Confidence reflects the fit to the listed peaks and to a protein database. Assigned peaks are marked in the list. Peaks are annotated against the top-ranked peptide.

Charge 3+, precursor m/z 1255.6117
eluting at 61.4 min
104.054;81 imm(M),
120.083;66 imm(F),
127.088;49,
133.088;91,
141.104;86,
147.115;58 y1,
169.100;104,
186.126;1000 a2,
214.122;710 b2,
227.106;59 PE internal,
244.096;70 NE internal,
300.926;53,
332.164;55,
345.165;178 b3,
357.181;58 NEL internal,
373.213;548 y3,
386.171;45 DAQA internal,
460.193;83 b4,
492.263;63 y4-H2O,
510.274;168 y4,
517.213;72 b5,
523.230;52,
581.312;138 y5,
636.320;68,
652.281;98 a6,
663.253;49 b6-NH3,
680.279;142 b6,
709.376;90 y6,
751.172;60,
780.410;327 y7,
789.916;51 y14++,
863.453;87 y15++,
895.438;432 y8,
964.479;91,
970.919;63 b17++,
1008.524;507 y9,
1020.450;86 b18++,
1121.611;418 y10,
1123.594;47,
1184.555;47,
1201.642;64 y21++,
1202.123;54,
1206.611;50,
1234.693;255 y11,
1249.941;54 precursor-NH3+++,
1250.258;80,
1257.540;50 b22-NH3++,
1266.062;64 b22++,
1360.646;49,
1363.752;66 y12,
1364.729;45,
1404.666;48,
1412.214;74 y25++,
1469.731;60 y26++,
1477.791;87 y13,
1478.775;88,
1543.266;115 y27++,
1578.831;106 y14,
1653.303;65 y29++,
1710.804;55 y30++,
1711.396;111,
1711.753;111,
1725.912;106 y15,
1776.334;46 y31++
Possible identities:
* NVMDGYFDNSGYHLNVNVFTNELLLDAQAHPEK: very high
Mods: none; Formula: C167H246N44O54S; Calculated mass: 3763.7577 Da; Explained intensity: 83%; Bonds covered: 23 of 32

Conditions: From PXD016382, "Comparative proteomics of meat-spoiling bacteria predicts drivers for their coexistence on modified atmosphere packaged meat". The sample: material: bacterial cells; medium: meat simulation medium; time: exponential growth phase. The peptides come from proteins digested with trypsin. Mass spectrometer: Q Exactive HF-X. Fragmentation method: HCD.